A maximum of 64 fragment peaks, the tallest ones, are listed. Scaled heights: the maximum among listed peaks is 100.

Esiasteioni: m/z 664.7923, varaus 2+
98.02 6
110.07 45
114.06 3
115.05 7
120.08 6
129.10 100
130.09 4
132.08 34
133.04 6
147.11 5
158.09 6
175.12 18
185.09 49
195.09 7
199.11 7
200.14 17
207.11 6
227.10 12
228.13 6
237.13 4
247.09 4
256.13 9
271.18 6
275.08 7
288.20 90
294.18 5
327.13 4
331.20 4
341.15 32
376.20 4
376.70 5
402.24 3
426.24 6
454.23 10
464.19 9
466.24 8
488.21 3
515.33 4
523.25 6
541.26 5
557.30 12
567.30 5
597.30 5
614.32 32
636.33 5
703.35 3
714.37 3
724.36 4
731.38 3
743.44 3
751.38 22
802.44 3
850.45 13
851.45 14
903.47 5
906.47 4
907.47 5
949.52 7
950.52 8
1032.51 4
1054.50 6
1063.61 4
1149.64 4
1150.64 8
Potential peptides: {"NC(cam)PDQFC(cam)LFK": "fairly confident, 90%"}
Monoisotopic mass: 1327.5689 Da
Share of listed intensity explained: 20%
Cleavages seen: 5 of 9
Stretches of unproven order: N1-C2, P3-Q5, C7-L8
Assignments: {"147.11": "y1", "294.18": "y2", "567.30": "y4", "714.37": "y5", "1054.50": "y8", "275.08": "b2", "129.10": "y1-18", "130.09": "y1-17", "247.09": "a2", "120.08": "imm. F", "133.04": "imm. C(cam)"}

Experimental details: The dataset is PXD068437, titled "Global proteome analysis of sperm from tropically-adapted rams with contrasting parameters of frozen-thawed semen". Taxon: Ovis aries. Recorded for this sample: strain: hair sheep. Protease for the digest: trypsin. The experiment used Q Exactive Plus as its mass spectrometer.